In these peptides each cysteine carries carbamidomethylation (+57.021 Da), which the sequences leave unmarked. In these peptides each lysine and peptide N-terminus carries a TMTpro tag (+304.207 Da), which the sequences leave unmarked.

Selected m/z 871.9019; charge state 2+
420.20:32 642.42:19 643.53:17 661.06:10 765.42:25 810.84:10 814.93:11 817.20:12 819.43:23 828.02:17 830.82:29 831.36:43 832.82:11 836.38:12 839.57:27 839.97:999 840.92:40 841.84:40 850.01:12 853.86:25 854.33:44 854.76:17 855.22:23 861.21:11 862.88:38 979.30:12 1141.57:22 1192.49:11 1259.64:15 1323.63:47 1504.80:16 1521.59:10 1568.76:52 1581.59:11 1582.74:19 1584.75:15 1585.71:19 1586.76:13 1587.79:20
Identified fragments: y10 = 1323.63, b1 = 420.20, b4 = 765.42, b10 = 1568.76, a7 = 1141.57, precursor-H2O 2+ = 862.88
Rank 1: DSEEIQYM[Oxidation]HDR (very likely)
Chemical formula: C66[13C]7H112N18[15N]2O27S
Theoretical neutral mass: 1741.7902 Da
Precursor error: -0.5 ppm
Explained intensity: 12%
Bond coverage: 3 of 10
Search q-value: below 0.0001
Measured neutral mass: 1741.789 Da

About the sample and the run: Sample: Streptomyces formicae. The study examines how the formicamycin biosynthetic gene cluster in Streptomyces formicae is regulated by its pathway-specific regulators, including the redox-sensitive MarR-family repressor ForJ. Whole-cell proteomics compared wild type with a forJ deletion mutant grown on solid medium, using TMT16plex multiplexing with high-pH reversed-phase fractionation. The peptides result from digestion with trypsin. The measurements used Orbitrap Eclipse as the mass spectrometer and CID for fragmentation. Fragments were measured at unit resolution, so match them within 0.5 m/z.